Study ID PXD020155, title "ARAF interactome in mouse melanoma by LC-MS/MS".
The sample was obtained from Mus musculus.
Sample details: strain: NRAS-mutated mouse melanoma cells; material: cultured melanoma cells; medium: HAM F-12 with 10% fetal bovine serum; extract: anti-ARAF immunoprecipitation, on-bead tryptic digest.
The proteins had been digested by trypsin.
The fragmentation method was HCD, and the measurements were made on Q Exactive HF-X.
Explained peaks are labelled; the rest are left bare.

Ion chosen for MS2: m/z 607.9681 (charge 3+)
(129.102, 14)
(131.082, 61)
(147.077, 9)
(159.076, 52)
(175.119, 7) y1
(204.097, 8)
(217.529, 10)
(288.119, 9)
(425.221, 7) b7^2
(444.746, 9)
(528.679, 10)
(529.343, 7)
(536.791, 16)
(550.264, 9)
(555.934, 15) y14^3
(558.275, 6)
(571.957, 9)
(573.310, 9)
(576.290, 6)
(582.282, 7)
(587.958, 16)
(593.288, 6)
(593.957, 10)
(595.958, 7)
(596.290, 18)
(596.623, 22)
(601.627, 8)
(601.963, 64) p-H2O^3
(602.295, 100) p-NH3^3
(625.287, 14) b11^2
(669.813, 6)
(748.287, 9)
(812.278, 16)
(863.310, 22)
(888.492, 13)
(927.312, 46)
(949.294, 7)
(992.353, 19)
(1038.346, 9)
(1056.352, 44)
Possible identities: {"RSFSSQRPGMDRQNR": "60%", "anything else": "40%"}